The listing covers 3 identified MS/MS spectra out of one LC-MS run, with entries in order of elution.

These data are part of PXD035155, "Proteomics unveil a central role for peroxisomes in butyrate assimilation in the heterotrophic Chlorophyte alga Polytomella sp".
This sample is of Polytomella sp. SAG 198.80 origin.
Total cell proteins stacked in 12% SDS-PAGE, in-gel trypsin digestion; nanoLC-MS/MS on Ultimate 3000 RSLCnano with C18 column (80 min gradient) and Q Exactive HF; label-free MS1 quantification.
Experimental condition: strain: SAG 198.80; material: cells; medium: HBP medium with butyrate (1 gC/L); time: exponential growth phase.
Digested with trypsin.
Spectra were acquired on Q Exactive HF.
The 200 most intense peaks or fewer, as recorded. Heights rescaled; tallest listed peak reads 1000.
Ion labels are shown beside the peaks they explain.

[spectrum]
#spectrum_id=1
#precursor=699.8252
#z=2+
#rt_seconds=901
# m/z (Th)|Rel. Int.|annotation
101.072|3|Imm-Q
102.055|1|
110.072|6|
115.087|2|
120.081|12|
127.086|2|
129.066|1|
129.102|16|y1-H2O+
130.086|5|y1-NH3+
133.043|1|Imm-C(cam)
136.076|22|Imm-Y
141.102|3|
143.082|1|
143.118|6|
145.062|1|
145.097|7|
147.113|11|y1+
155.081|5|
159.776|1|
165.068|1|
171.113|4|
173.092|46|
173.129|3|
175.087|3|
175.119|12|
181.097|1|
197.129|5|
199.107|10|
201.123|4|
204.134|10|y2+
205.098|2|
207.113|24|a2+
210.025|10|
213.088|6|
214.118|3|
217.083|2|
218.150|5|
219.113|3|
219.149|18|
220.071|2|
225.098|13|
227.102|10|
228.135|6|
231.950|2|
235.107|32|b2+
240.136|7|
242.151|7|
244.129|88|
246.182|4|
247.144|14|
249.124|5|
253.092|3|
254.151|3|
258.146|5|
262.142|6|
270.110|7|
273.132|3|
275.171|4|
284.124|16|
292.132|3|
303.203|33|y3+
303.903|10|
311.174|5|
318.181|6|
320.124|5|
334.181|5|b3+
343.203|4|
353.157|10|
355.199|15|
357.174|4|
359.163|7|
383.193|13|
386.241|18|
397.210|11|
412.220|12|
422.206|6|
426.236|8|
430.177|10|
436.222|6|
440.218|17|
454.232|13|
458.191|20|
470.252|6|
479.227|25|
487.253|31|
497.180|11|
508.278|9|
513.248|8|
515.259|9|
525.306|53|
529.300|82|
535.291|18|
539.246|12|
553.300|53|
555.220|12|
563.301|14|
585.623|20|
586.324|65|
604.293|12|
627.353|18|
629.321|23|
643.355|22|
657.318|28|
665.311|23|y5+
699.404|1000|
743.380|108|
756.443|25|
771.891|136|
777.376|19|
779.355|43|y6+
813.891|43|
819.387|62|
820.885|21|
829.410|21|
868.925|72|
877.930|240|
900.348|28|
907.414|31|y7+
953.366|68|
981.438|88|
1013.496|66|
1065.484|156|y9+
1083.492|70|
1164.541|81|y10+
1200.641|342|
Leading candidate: YAVSAQNC[Carbamidomethyl]W[Oxidation]VGK 90%
Theoretical neutral mass: 1397.6398 Da
Share of listed intensity explained: 12%
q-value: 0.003

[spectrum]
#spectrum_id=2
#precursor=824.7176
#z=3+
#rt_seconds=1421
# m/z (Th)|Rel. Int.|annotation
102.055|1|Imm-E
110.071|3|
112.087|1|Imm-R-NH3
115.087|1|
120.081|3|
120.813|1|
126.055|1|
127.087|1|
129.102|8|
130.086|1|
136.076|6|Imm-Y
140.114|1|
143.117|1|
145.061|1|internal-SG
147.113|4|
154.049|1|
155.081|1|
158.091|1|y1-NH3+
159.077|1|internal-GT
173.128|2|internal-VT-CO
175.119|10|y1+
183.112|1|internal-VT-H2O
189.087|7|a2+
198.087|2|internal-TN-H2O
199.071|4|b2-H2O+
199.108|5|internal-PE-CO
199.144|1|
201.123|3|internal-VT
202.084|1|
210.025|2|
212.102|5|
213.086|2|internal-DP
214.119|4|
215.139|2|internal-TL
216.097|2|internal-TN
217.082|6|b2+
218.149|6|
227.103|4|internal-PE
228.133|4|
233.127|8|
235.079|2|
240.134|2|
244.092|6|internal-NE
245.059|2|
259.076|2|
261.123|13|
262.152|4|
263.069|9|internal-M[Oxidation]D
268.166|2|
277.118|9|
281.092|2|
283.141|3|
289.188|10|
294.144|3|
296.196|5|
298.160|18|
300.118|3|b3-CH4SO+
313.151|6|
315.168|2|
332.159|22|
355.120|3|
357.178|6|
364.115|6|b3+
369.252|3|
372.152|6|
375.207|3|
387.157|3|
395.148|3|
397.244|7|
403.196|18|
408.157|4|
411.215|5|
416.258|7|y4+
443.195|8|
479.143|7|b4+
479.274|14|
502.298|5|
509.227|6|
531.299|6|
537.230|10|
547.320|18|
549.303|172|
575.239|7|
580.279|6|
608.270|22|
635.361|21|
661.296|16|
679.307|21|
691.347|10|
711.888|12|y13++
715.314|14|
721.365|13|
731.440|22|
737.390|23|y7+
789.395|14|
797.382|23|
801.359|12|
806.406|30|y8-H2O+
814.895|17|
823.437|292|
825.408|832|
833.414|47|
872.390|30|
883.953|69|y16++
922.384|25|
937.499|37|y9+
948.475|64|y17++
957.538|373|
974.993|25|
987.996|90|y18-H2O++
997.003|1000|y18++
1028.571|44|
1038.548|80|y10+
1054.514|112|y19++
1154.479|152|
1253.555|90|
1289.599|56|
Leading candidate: SEM[Oxidation]DPETNEREVTLSGTYGALR at M+1 90%
Theoretical neutral mass: 2470.1282 Da
Share of listed intensity explained: 38%
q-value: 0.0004

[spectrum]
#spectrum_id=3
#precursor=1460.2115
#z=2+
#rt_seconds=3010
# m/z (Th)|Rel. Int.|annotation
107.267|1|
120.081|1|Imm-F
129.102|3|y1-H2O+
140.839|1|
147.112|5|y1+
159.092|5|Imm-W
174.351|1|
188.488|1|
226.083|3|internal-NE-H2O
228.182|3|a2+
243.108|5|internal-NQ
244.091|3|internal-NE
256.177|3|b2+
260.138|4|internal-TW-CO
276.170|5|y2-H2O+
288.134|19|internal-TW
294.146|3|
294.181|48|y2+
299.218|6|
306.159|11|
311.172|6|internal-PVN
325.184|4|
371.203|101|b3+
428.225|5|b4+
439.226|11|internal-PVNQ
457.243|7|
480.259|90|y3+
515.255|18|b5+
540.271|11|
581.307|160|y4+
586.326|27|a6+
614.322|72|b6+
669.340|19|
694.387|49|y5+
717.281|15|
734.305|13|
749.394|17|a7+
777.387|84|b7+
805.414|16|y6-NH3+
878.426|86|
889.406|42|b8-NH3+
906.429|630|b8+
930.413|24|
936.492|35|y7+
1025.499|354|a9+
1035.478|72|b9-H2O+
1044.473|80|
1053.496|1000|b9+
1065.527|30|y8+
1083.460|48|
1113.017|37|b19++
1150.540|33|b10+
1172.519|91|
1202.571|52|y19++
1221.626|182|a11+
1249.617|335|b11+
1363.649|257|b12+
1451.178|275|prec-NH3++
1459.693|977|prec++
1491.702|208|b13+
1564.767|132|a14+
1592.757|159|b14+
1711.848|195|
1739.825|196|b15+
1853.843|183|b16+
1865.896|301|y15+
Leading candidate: RVDGSVYEFPVNQTFNENQITWFK at M+1 99%
Theoretical neutral mass: 2917.4035 Da
Share of listed intensity explained: 91%
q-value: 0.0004